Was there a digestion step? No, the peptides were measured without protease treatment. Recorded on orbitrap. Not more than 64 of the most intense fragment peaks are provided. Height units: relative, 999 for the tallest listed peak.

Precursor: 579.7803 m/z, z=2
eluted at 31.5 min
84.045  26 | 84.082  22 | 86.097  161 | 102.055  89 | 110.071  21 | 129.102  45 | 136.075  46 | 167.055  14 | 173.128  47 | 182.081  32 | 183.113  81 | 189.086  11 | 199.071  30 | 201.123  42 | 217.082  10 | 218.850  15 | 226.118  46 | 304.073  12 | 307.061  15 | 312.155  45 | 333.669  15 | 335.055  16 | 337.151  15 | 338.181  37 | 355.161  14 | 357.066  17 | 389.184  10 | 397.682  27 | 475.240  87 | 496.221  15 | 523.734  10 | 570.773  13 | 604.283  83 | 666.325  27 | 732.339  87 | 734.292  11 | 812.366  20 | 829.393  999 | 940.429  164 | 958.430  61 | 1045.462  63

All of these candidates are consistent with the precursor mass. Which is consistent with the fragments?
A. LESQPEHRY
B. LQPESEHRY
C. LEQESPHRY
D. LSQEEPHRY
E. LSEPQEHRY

Best fit: E
The b and y ion matches total 6 for A, 5 for B, 4 for C, 6 for D and 9 for E.

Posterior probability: 99%
Peak labels: 84.045 (immonium E-H2O) | 86.097 (immonium L/I) | 102.055 (immonium E) | 110.071 (immonium H) | 136.075 (immonium Y) | 173.128 (a2+) | 182.081 (y1+) | 183.113 (b2-H2O+) | 189.086 (internal SE-CO) | 199.071 (internal SE-H2O) | 201.123 (b2+) | 217.082 (internal SE) | 226.118 (internal PQ) | 312.155 (b3-H2O+) | 337.151 (internal EPQ-H2O) | 338.181 (y2+) | 355.161 (internal EPQ) | 475.240 (y3+) | 570.773 (prec-H2O++) | 604.283 (y4+) | 732.339 (y5+) | 812.366 (y6-NH3+) | 829.393 (y6+) | 940.429 (y7-H2O+) | 958.430 (y7+) | 1045.462 (y8+)